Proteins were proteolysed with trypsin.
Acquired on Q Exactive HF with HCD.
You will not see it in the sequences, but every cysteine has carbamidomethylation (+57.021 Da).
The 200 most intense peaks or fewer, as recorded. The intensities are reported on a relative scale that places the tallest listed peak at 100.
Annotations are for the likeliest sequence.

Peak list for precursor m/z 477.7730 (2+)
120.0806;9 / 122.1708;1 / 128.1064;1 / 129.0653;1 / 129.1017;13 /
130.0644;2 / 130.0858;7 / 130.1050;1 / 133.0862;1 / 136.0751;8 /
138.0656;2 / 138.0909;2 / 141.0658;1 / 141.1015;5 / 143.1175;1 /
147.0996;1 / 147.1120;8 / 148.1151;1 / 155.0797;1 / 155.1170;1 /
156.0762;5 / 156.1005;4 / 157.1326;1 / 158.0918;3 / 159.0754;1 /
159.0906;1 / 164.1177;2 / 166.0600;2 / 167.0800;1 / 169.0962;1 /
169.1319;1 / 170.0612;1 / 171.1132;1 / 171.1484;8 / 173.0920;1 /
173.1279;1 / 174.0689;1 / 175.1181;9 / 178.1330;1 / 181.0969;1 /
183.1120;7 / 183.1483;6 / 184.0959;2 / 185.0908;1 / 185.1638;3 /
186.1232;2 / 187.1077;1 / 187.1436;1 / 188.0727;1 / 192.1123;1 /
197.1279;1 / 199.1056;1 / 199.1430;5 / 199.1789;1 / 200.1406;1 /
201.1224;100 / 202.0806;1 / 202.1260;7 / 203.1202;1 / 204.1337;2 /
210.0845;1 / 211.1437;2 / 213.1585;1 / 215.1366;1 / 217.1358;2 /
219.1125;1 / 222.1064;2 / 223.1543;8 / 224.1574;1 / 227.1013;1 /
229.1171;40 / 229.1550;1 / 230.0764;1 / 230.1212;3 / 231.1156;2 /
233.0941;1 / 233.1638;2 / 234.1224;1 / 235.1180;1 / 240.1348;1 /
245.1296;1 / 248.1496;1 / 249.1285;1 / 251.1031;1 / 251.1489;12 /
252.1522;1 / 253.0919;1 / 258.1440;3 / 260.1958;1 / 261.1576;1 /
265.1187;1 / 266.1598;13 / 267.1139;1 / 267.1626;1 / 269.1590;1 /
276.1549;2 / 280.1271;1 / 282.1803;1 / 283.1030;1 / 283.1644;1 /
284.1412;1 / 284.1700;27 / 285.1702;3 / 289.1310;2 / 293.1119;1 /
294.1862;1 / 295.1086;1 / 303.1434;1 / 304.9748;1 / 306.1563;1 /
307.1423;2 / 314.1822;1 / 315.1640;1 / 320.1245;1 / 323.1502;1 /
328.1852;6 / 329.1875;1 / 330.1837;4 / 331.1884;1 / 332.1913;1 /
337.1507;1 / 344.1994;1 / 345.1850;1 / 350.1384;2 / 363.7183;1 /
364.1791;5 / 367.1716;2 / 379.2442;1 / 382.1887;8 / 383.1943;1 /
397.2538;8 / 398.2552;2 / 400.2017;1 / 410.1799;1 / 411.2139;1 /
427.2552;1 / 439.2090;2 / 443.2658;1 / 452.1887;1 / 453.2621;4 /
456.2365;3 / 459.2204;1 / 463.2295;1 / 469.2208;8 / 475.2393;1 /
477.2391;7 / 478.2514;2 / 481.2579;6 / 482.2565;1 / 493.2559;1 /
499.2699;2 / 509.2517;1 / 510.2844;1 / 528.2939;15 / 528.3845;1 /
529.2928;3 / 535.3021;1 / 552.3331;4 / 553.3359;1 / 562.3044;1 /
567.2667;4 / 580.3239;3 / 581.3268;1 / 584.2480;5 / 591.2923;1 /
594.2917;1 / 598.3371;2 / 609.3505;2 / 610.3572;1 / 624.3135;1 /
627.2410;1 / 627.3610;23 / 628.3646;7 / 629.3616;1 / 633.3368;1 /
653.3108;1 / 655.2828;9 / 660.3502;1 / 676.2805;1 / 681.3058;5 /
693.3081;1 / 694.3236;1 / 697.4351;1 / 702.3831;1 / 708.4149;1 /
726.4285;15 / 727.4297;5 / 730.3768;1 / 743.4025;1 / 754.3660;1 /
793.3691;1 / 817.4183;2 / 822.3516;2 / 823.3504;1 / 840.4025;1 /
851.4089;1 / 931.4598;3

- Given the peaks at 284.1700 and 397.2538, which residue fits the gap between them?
  Here the gap is 113.0838, a match for leucine or isoleucine (L/I) with its residue mass of 113.0841.

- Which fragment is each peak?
  147.11: y1 +K, 284.17: y2 +H, 397.25: y3 +L, 528.29: y4 +M, 627.36: y5 +V, 314.18: y5^2+, 726.43: y6 +V, 363.72: y6^2+, 229.12: b2 +DL, 328.19: b3 +V, 427.26: b4 +V, 129.10: y1-H2O, 130.09: y1-NH3, 266.16: y2-H2O, 379.24: y3-H2O, 510.28: y4-H2O, 201.12: a2, 171.15: int. VV-CO, 185.16: int. LV-CO, 199.14: int. VV, 203.12: int. VM-CO, 213.16: int. LV, 217.14: int. ML-CO, 223.15: int. LH-CO, 231.12: int. VM, 245.13: int. ML, 251.15: int. LH, 330.18: int. VVM, 344.20: int. VML, 382.19: int. MLH, 443.27: int. LVVM, 481.26: int. VMLH, 130.11: y1-H2O isotope, 148.12: y1 isotope, 202.13: a2 isotope, 224.16: int. LH-CO isotope, 230.12: b2 isotope, 252.15: int. LH isotope, 267.16: y2-H2O isotope, 285.17: y2 isotope, 329.19: b3 isotope, 331.19: int. VVM isotope, 383.19: int. MLH isotope, 398.26: y3 isotope, 482.26: int. VMLH isotope, 529.29: y4 isotope, 628.36: y5 isotope, 727.43: y6 isotope

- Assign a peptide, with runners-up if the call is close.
  1. DLVVMLHK (very strong)